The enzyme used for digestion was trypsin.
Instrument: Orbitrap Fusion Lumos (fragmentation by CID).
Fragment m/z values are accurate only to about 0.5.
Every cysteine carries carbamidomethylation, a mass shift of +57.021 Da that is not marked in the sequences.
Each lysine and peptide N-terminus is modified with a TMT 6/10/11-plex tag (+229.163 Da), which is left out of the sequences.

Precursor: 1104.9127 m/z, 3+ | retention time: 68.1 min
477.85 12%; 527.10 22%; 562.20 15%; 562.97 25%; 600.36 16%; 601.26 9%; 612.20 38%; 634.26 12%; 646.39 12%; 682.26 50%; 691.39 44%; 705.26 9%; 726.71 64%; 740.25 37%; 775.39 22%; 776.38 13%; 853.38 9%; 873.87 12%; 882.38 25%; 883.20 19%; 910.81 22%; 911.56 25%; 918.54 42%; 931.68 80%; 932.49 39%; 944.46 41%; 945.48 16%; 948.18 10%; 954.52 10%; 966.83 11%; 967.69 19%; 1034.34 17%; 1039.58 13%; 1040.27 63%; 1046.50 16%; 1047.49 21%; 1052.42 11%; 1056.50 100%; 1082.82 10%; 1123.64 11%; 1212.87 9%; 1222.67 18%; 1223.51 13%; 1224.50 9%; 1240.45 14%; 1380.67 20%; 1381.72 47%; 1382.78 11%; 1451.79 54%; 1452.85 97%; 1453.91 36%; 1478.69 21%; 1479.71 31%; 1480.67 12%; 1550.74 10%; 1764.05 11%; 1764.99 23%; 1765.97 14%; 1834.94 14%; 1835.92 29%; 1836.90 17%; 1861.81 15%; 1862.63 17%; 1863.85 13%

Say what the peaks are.
634.26: y3; 705.26: y4; 944.46: y7; 1381.72: y12; 1478.69: y13; 1764.99: y17; 1861.81: y18; 931.68: y18^2; 600.36: b4; 1052.42: b10; 1123.64: b11; 1222.67: b12; 1764.05: b19; 726.71: y14-H3PO4^2 or b15^2; 775.39: y14^2 or b16^2; 966.83: b21^2 or y19^2; 1046.50: y21^2 or y22-H3PO4^2; 1380.67: y13-H3PO4 or b14; 1451.79: b15 or y14-H3PO4; 1834.94: b20 or y19-H3PO4; 945.48: y7 13C; 1223.51: b12 13C; 1382.78: y12 13C; 1765.97: y17 13C; 1862.63: y18 13C

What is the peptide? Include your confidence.
1. LASVPAGGAVAVSAAPGSAAPAAGS[+79.9663]APAAAEEK (prob. 98%)

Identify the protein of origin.
Large ribosomal subunit protein P2 (RPLP2, P05387), residues 62 to 94.